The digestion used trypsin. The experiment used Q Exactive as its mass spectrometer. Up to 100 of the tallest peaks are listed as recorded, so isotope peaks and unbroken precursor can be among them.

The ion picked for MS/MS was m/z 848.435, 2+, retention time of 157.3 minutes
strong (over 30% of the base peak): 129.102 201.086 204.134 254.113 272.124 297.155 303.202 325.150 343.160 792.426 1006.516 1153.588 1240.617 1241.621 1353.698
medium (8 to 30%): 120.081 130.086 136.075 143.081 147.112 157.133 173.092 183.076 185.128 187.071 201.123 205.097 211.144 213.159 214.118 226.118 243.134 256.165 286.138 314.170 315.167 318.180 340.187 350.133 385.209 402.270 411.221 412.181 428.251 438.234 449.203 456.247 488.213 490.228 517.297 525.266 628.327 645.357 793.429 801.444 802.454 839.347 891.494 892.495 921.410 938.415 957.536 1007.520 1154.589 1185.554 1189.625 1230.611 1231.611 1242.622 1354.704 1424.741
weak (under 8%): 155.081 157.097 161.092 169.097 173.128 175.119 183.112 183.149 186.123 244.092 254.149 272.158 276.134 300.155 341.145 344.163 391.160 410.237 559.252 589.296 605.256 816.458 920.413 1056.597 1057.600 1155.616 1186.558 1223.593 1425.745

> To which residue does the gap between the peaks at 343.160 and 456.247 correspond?
It works out to 113.087, which fits leucine or isoleucine (L/I) (residue mass 113.084).

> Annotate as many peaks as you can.
147.112 is y1; 204.134 is y2; 303.202 is y3; 402.270 is y4; 517.297 is y5; 645.357 is y6; 792.426 is y7; 891.494 is y8; 1006.516 is y9; 1153.588 is y10; 1240.617 is y11; 1353.698 is y12; 1424.741 is y13; 201.086 is b2; 272.124 is b3; 343.160 is b4; 456.247 is b5; 129.102 is y1-H2O; 130.086 is y1-NH3; 186.123 is y2-H2O; 628.327 is y6-NH3; 1223.593 is y11-NH3; 183.076 is b2-H2O; 254.113 is b3-H2O; 325.150 is b4-H2O; 438.234 is b5-H2O; 525.266 is b6-H2O; 173.092 is a2; 315.167 is a4; 428.251 is a5; 143.081 is int(AA); 157.097 is int(VG); 157.133 is int(AL-CO); 173.128 is int(LS-CO); 183.112 is int(LS-H2O); 185.128 is int(AL); 201.123 is int(LS); 214.118 is int(AAA); 244.092 is int(QD); 254.149 is int(ALS-H2O); 256.165 is int(AAL); 272.158 is int(ALS); 276.134 is int(FQ); 314.170 is int(DVV); 350.133 is int(SFD); 391.160 is int(FQD); 449.203 is int(SFDV); 490.228 is int(DVFQ); 120.081 is Imm-F; 344.163 is b4 iso1; 793.429 is y7 iso1; 892.495 is y8 iso1; 1007.520 is y9 iso1; 1154.589 is y10 iso1; 1241.621 is y11 iso1; 1242.622 is y11 iso2; 1354.704 is y12 iso1; 1425.745 is y13 iso1

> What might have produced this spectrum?
EAAALSFDVFQDVVGK
Match confidence: 99%

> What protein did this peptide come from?
eIF-2-alpha kinase activator GCN1 (GCN1, P33892), residues 1969 to 1984.

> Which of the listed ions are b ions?
b2, b3, b4 and b5.

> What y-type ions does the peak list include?
y1, y2, y3, y4, y5, y6, y7, y8, y9, y10, y11, y12 and y13.